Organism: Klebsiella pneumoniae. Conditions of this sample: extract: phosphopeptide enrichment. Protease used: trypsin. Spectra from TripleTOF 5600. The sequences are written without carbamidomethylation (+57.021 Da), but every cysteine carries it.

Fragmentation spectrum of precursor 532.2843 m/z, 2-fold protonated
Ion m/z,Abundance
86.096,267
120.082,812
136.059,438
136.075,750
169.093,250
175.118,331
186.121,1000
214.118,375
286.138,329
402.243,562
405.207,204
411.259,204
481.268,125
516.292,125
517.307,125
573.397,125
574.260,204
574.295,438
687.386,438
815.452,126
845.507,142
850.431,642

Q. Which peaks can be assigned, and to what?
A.
175.118,y1
402.243,y3
574.295,y5
687.386,y6
850.431,y7
214.118,b2
186.121,a2
286.138,internal LGD
86.096,L/I immonium
136.075,Y immonium

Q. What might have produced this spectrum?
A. NVYLGDINR - highly likely, 90%

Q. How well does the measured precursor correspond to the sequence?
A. The calculated m/z comes out at 532.2802, for an error of +7.7 ppm.

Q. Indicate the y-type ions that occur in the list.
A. y1, y3, y5, y6 and y7.

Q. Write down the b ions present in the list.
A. b2.